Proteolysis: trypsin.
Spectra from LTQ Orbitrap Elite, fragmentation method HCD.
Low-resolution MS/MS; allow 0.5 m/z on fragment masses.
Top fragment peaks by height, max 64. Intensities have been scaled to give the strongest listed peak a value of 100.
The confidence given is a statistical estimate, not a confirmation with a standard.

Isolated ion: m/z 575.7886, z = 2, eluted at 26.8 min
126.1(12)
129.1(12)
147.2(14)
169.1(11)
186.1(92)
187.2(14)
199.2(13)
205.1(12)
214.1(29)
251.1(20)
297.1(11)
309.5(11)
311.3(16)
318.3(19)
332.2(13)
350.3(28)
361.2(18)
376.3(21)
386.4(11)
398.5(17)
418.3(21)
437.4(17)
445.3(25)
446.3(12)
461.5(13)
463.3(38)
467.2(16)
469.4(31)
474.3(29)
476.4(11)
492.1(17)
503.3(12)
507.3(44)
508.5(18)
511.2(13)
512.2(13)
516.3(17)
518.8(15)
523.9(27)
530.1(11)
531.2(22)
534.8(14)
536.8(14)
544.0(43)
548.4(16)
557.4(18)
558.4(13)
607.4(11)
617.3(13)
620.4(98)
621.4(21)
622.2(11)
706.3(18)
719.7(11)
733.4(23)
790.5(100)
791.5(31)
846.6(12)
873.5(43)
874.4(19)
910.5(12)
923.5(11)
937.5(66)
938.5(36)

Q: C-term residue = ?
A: Arginine, i.e. R.

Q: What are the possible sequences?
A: NVM(ox)GIIMSGGR
Probability: 99%
Other possibilities: none found

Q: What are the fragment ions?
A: 376.3 [y4] | 507.3 [y5] | 620.4 [y6] | 733.4 [y7] | 790.5 [y8] | 937.5 [y9] | 469.4 [y9^2+] | 214.1 [b2] | 361.2 [b3] | 418.3 [b4] | 186.1 [a2] | 621.4 [y6 iso1] | 791.5 [y8 iso1] | 938.5 [y9 iso1]

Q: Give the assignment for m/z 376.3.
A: The ion at m/z 376.3 is y4, corresponding to the last 4 residues (SGGR), charge 1+.

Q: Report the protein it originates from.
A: Glucose-1-phosphate adenylyltransferase, GlgD subunit (Ccel_3400, B8I1Q3, Ruminiclostridium cellulolyticum), residues 3 to 13.